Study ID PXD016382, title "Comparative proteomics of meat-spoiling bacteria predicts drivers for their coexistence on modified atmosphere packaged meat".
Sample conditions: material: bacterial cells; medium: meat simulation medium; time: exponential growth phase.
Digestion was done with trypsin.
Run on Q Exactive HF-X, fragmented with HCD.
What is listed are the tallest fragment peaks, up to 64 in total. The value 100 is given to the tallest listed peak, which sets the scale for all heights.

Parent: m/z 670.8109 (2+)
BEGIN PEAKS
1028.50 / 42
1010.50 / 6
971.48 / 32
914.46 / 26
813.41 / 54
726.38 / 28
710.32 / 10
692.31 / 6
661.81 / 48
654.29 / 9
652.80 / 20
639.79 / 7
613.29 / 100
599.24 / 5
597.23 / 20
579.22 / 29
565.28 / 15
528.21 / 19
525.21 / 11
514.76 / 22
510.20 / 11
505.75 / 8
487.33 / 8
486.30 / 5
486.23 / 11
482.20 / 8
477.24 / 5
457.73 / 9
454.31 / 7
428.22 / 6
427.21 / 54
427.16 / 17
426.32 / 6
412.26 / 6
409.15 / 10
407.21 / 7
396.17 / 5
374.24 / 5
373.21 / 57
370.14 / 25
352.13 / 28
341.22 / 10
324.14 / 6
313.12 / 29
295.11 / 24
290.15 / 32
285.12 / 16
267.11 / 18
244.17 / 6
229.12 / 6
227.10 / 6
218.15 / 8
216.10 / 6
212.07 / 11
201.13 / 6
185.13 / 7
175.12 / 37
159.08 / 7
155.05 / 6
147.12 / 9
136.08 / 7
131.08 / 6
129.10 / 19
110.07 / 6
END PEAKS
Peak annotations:
m/z 175.12: y1
m/z 290.15: y2
m/z 427.21: y3
m/z 613.29: y4
m/z 726.38: y5
m/z 813.41: y6
m/z 407.21: y6++
m/z 914.46: y7
m/z 457.73: y7++
m/z 971.48: y8
m/z 1028.50: y9
m/z 514.76: y9++
m/z 565.28: y10++
m/z 155.05: b2
m/z 212.07: b3
m/z 313.12: b4
m/z 370.14: b5
m/z 427.16: b6
m/z 528.21: b7
m/z 477.24: y8-H2O++
m/z 1010.50: y9-H2O
m/z 505.75: y9-H2O++
m/z 295.11: b4-H2O
m/z 352.13: b5-H2O
m/z 409.15: b6-H2O
m/z 510.20: b7-H2O
m/z 597.23: b8-H2O
m/z 710.32: b9-H2O
m/z 285.12: a4
m/z 661.81: precursor-H2O++
m/z 131.08: int(GT-CO)
m/z 159.08: int(GT)
m/z 201.13: int(SI)
m/z 216.10: int(GTG)
m/z 110.07: imm(H)
Leading candidate: GN(-17.03)GTGGTSIWHDR
Confidence: 0.70
Neutral mass: 1339.607 Da